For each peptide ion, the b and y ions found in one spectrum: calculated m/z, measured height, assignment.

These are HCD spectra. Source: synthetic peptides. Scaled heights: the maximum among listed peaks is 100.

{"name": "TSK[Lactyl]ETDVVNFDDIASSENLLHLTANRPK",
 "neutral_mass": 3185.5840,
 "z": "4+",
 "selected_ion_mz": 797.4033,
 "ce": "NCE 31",
 "x": [147.113, 189.087, 244.166, 388.240, 389.203, 400.267, 417.198, 466.732, 468.772, 469.269, 514.310, 518.246, 523.754, 525.314, 527.290, 581.856, 585.347, 597.288, 619.293, 703.399, 734.320, 746.915, 790.431, 799.478, 818.431, 825.950, 833.389, 834.406, 882.492, 891.407, 932.457, 933.470, 936.537, 940.005, 997.519, 1046.500, 1049.621, 1071.053, 1128.074, 1162.705, 1177.609, 1193.568, 1276.748, 1284.656, 1405.791, 1423.622, 1492.823, 1579.855],
 "relInt": [2.2, 5.2, 5.8, 0.3, 7.0, 1.0, 12.2, 0.8, 0.6, 3.9, 3.1, 15.1, 2.5, 2.2, 1.0, 3.1, 9.4, 2.0, 0.8, 1.1, 19.0, 3.4, 39.7, 13.1, 2.9, 100.0, 34.6, 9.6, 11.9, 1.3, 9.7, 13.6, 23.4, 18.7, 36.3, 2.5, 7.1, 15.7, 10.6, 1.8, 1.9, 1.8, 0.8, 1.4, 1.6, 1.6, 1.9, 1.9],
 "ion": ["y1", "b2", "y2", "y10^3", "b3", "y3", "b7^2", "b8^2", "y8^2", "y12^3", "y4", "b4", "b9^2", "y9^2", "y14^3", "y10^2", "y5", "b10^2", "b5", "y12^2", "b6", "y13^2", "y14^2", "y7", "y22^3", "y15^2", "b7", "b22^3", "y16^2", "b16^2", "b8", "y25^3", "y8", "y17^2", "y18^2", "b9", "y9", "y19^2", "y20^2", "y10", "y21^2", "b10", "y11", "y23^2", "y12", "b12", "y13", "y14"]}

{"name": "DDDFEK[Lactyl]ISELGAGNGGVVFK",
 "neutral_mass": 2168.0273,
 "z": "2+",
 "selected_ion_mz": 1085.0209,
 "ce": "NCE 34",
 "x": [147.113, 294.181, 346.088, 393.250, 622.199, 777.425, 905.484, 1234.643],
 "relInt": [99.7, 74.9, 76.3, 58.6, 40.3, 57.5, 54.0, 100.0],
 "ion": ["y1", "y2", "b3", "y3", "b5", "y8", "y10", "y13"]}

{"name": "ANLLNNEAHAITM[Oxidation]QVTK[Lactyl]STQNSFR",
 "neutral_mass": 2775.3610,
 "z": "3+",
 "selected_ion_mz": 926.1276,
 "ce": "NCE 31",
 "x": [175.119, 186.087, 299.171, 322.187, 409.219, 412.255, 489.244, 520.262, 523.262, 524.762, 526.298, 570.786, 581.304, 620.320, 640.341, 651.321, 705.346, 752.369, 757.867, 769.375, 769.384, 839.401, 869.433, 968.981, 1004.499, 1039.517, 1048.517, 1069.021, 1126.042, 1140.564, 1161.601, 1183.064, 1184.582, 1239.633, 1262.649, 1296.148, 1301.632, 1367.691, 1409.684, 1537.743, 1615.774, 1636.811, 1728.859, 1737.859, 1799.896],
 "relInt": [39.4, 100.0, 68.0, 9.1, 19.0, 4.7, 0.6, 9.4, 6.8, 4.1, 2.7, 1.2, 4.2, 3.0, 3.4, 21.3, 11.6, 21.7, 1.1, 0.4, 0.4, 57.2, 0.3, 3.3, 3.3, 32.3, 8.1, 1.7, 2.0, 83.2, 20.7, 2.4, 2.1, 15.0, 8.6, 3.6, 0.5, 17.9, 3.0, 0.8, 0.8, 1.6, 0.6, 3.0, 0.7],
 "ion": ["y1", "b2", "b3", "y2", "y3", "b4", "b9^2", "y8^2", "y4", "b10^2", "b5", "y9^2", "b11^2", "y10^2", "b6", "y5", "b13^2", "y6", "y12^2", "b14^2", "b7", "y7", "b16^2", "y16^2", "y17^2", "y8", "b10", "y18^2", "y19^2", "y9", "b11", "y20^2", "b21^2", "y10", "b12", "y22^2", "b23^2", "y11", "b13", "b14", "y13", "b15", "y14", "b16", "y15"]}

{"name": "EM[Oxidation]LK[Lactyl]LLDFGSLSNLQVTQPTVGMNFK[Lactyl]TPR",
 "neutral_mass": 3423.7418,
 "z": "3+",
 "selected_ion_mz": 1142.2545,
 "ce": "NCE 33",
 "x": [175.119, 272.172, 277.085, 373.219, 390.169, 568.289, 573.336, 590.285, 611.805, 611.816, 660.342, 668.347, 703.370, 720.404, 768.884, 816.454, 825.426, 834.447, 931.480, 965.487, 1022.509, 1053.543, 1078.549, 1121.577, 1135.570, 1145.597, 1222.602, 1222.625, 1319.678, 1335.687, 1447.736, 1548.784, 1647.852, 1649.845, 1775.911, 1777.904],
 "relInt": [5.2, 13.5, 8.0, 10.2, 6.5, 0.9, 3.9, 9.8, 1.1, 1.1, 7.3, 0.7, 9.5, 4.8, 0.7, 6.7, 1.6, 5.3, 5.1, 7.7, 39.1, 0.9, 3.9, 10.6, 1.8, 0.7, 8.1, 8.1, 100.0, 0.9, 9.4, 19.0, 5.6, 2.8, 1.7, 1.1],
 "ion": ["y1", "y2", "b2", "y3", "b3", "b9^2", "y4", "b4", "b10^2", "y10^2", "y11^2", "b11^2", "b5", "y5", "b13^2", "b6", "b14^2", "y6", "b7", "y7", "y8", "b18^2", "b8", "y9", "b9", "y20^2", "b10", "y10", "y11", "b11", "y12", "y13", "y14", "b14", "y15", "b15"]}

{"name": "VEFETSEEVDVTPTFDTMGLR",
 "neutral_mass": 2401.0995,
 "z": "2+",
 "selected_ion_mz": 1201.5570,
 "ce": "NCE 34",
 "x": [175.119, 229.118, 345.224, 376.187, 476.265, 505.229, 577.313, 692.340, 822.352, 839.408, 951.394, 1037.508, 1138.556, 1237.625, 1352.651, 1451.720, 1563.706, 1580.762, 1709.805, 1796.837, 1897.885],
 "relInt": [33.8, 45.1, 7.2, 16.0, 6.8, 6.6, 66.2, 9.9, 3.6, 8.8, 5.3, 100.0, 65.9, 44.7, 60.4, 31.5, 5.1, 16.7, 9.3, 11.7, 6.2],
 "ion": ["y1", "b2", "y3", "b3", "y4", "b4", "y5", "y6", "b7", "y7", "b8", "y9", "y10", "y11", "y12", "y13", "b14", "y14", "y15", "y16", "y17"]}

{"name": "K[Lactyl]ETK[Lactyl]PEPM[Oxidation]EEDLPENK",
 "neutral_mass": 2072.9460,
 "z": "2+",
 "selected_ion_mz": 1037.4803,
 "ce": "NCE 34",
 "x": [147.113, 261.156, 330.166, 431.214, 487.251, 600.335, 609.271, 631.330, 1217.535, 1443.631],
 "relInt": [28.2, 24.0, 88.7, 59.2, 100.0, 43.9, 24.0, 39.5, 30.8, 69.8],
 "ion": ["y1", "y2", "b2", "b3", "y4", "y5", "y10^2", "b4", "y10", "y12"]}

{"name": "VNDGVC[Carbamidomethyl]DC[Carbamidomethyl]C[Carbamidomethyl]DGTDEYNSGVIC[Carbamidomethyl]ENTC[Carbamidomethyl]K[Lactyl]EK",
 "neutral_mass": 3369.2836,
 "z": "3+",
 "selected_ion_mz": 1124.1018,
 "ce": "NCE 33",
 "x": [147.113, 386.167, 476.271, 485.235, 1225.991, 1610.715],
 "relInt": [7.0, 27.9, 19.4, 18.4, 100.0, 20.2],
 "ion": ["y1", "b4", "y3", "b5", "y20^2", "y13"]}

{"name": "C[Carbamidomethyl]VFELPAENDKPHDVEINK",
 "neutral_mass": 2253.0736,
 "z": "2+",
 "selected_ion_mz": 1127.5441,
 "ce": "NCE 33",
 "x": [147.113, 260.106, 261.156, 407.175, 536.217, 717.378, 803.397, 951.489, 1079.584, 1605.787, 1718.871],
 "relInt": [13.2, 52.0, 10.9, 24.5, 45.9, 14.4, 22.0, 55.3, 21.3, 100.0, 11.7],
 "ion": ["y1", "b2", "y2", "b3", "b4", "y6", "y14^2", "y8", "y9", "y14", "y15"]}

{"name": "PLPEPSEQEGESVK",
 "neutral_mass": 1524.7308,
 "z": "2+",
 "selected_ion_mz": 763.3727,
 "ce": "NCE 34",
 "x": [147.113, 211.144, 246.181, 333.213, 519.277, 545.257, 648.320, 776.378, 905.421, 992.453, 1089.506, 1315.601],
 "relInt": [30.2, 39.3, 8.4, 7.1, 12.8, 53.2, 15.2, 13.6, 13.6, 14.0, 100.0, 11.2],
 "ion": ["y1", "b2", "y2", "y3", "y5", "y10^2", "y6", "y7", "y8", "y9", "y10", "y12"]}

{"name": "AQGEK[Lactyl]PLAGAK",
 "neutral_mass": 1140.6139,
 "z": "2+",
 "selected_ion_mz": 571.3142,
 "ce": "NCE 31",
 "x": [147.113, 200.103, 218.150, 257.124, 275.171, 346.208, 378.734, 386.167, 443.256, 459.293, 471.766, 498.261, 535.796, 556.345, 586.283, 683.336, 756.461, 796.420, 885.504, 942.525],
 "relInt": [11.0, 52.9, 3.5, 7.6, 17.2, 19.5, 4.6, 2.6, 2.8, 2.7, 5.0, 0.8, 2.8, 83.3, 2.2, 1.1, 20.2, 4.0, 5.7, 100.0],
 "ion": ["y1", "b2", "y2", "b3", "y3", "y4", "y7^2", "b4", "y8^2", "y5", "y9^2", "b10^2", "y10^2", "y6", "b5", "b6", "y7", "b7", "y8", "y9"]}

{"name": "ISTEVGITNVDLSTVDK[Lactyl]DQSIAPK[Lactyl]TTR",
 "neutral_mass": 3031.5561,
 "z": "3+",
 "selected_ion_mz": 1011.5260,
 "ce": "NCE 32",
 "x": [175.119, 201.123, 302.171, 337.695, 373.214, 377.214, 431.214, 473.272, 530.282, 577.330, 587.304, 674.383, 745.420, 801.435, 801.920, 858.504, 915.478, 945.536, 952.502, 1014.547, 1044.521, 1073.595, 1129.573, 1188.622, 1228.624, 1242.658, 1388.738, 1416.727, 1503.765],
 "relInt": [38.5, 4.5, 5.6, 33.1, 2.7, 21.9, 19.7, 2.6, 12.8, 0.6, 2.6, 100.0, 98.7, 9.5, 3.1, 10.0, 4.6, 36.5, 8.5, 7.9, 4.0, 9.5, 21.7, 17.7, 13.3, 2.1, 6.6, 2.3, 5.7],
 "ion": ["y1", "b2", "b3", "y5^2", "y6^2", "y3", "b4", "y8^2", "b5", "y4", "b6", "y5", "y6", "b8", "y13^2", "y7", "b9", "y8", "y16^2", "b10", "b19^2", "y9", "b11", "y10", "b23^2", "b12", "y11", "y25^2", "y12"]}

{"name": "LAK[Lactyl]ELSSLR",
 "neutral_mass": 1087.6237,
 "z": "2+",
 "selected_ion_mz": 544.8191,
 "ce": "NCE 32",
 "x": [175.119, 185.128, 288.203, 375.235, 385.245, 452.759, 462.267, 488.277, 514.287, 575.351, 627.371, 704.394, 904.510, 975.547],
 "relInt": [34.0, 27.9, 14.5, 13.6, 39.5, 47.6, 49.0, 13.0, 9.6, 68.8, 0.4, 100.0, 71.6, 27.4],
 "ion": ["y1", "b2", "y2", "y3", "b3", "y7^2", "y4", "y8^2", "b4", "y5", "b5", "y6", "y7", "y8"]}